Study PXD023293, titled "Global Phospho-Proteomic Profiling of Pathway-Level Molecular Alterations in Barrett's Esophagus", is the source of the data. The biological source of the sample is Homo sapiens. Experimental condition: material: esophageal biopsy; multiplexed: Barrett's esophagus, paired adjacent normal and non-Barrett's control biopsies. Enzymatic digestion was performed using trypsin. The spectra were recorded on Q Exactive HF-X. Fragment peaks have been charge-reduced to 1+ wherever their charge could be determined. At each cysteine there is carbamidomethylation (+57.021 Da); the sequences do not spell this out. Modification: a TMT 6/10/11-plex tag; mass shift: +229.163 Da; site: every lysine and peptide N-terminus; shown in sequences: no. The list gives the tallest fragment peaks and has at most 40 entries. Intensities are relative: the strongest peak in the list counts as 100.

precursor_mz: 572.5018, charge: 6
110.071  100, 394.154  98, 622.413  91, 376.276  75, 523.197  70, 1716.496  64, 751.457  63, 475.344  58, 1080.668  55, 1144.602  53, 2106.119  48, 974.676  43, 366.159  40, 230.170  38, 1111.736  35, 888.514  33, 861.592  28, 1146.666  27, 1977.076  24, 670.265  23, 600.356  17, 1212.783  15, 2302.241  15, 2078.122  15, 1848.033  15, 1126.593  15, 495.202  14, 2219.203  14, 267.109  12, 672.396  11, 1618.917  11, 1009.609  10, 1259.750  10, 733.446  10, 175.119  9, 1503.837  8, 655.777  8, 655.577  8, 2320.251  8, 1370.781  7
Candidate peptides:
1. AAEDKCKQVEEELTHLQKK (confidence 0.90)
Molecular formula: C136[13C]20H262N33[15N]5O44S | Calculated mass: 3428.9676 Da | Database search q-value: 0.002 | Taxon: Homo sapiens | Measured neutral mass: 3428.967 Da
Assigned peaks:
110.071 → immonium H
230.170 → intact tag
376.276 → y1
861.592 → y3
974.676 → y4
1111.736 → y5
1212.783 → y6
1618.917 → b8